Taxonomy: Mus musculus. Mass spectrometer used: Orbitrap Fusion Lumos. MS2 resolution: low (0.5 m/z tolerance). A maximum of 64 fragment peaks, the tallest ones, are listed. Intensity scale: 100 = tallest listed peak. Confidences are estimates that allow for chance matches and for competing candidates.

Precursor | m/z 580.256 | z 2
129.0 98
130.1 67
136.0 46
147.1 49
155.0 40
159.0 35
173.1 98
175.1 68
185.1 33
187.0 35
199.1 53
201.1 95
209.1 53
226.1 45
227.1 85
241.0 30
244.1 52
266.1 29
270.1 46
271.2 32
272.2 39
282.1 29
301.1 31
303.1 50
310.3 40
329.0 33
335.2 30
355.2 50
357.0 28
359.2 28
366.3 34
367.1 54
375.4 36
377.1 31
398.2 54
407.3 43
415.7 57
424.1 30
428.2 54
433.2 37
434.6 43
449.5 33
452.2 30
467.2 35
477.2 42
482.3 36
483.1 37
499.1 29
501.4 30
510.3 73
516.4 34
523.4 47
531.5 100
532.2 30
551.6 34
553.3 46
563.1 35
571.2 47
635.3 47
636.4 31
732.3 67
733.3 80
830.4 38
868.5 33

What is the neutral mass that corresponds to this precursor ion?
Applying (m/z − 1.00728) × 2 yields 1158.497 Da.

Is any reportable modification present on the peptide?
Yes, it bears phosphorylation on S7.

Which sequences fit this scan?
AEEPPAS[+79.9663]PGPK, almost certain

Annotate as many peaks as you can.
y(1)-H2O+	129.0
y(1)+	147.1
a(2)+	173.1
b(2)+	201.1
y(2)-H2O+	226.1
y(2)+	244.1
y(3)+	301.1
y(4)+	398.2
y(8)++	415.7
y(5)-H3PO4+	467.2
parent-H3PO4++	531.5
parent-H2O++	571.2
y(7)+	733.3
y(8)+	830.4